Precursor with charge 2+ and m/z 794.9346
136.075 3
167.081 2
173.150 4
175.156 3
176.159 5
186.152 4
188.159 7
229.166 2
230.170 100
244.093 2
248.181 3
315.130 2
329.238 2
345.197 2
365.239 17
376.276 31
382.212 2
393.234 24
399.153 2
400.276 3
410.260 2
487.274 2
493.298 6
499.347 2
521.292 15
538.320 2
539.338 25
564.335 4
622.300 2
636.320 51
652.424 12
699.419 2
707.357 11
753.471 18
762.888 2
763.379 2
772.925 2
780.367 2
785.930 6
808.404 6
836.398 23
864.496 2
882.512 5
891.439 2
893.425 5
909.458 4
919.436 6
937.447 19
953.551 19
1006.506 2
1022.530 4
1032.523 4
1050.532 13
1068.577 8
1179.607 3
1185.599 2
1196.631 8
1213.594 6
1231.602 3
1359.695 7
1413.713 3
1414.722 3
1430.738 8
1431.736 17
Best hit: (tmt)-YQDAETLYK(tmt) (confidence 0.99)
Calculated mass: 1587.8550 Da
Explained intensity: 80%
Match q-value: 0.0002
Ions assigned: y1+ (376.276), y2+ (539.338), y3+ (652.424), y4+ (753.471), y5+ (882.512), y6+ (953.551), y7+ (1068.577), y8+ (1196.631), b1+ (393.234), b2+ (521.292), b3+ (636.320), b4+ (707.357), b5+ (836.398), b6+ (937.447), b7+ (1050.532), b8+ (1213.594), y5-H2O+ (864.496), y8-NH3+ (1179.607), b6-H2O+ (919.436), b7-H2O+ (1032.523), a1+ (365.239), a2+ (493.298), a5+ (808.404), a6+ (909.458), a7+ (1022.530), a8+ (1185.599), p-H2O++ (785.930), internal QD (244.093), internal QDA (315.130), immonium Y (136.075), intact tag (230.170)

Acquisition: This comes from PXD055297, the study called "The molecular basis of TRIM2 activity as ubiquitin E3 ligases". Organisms in this study: Homo sapiens and Mus musculus. Protease for the digest: trypsin. Peptides were fragmented with HCD.